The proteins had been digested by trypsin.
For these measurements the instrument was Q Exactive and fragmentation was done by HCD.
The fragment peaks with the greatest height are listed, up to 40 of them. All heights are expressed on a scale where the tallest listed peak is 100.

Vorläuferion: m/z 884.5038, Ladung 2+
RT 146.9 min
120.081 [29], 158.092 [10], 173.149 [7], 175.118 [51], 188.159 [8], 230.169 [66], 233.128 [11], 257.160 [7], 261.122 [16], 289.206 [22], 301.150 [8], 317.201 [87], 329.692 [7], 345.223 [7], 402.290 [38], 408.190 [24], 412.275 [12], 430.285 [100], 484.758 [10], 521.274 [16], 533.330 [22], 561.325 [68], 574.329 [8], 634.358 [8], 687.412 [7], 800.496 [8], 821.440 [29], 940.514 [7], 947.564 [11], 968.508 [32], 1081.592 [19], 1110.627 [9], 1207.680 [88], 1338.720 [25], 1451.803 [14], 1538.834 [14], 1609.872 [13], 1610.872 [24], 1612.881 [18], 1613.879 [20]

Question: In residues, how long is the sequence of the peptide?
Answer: It contains 13 residues.

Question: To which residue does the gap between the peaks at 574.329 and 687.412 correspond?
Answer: The distance between the peaks is 113.083, which fits the residue mass of leucine or isoleucine (L/I), 113.084.

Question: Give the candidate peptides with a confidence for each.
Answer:
  [TMT6plex]-SLMPYFLLTQAVR (very high, 99%)

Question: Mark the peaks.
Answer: 175.118 = y1 | 345.223 = y3 | 574.329 = y5 | 687.412 = y6 | 800.496 = y7 | 947.564 = y8 | 1110.627 = y9 | 1207.680 = y10 | 1338.720 = y11 | 1451.803 = y12 | 317.201 = b1 | 430.285 = b2 | 561.325 = b3 | 821.440 = b5 | 968.508 = b6 | 1081.592 = b7 | 158.092 = y1-NH3 | 257.160 = y2-NH3 | 412.275 = b2-H2O | 289.206 = a1 | 402.290 = a2 | 533.330 = a3 | 940.514 = a6 | 233.128 = int(PY-CO) | 261.122 = int(PY) | 301.150 = int(TQA) | 408.190 = int(PYF) | 521.274 = int(PYFL) | 634.358 = int(PYFLL) | 120.081 = imm. F | 230.169 = tag ion

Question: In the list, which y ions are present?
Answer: y1, y3, y5, y6, y7, y8, y9, y10, y11 and y12.

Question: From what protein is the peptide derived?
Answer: 26S proteasome non-ATPase regulatory subunit 3 (Psmd3, P14685), residues 352 to 364.

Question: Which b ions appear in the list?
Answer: b1, b2, b3, b5, b6 and b7.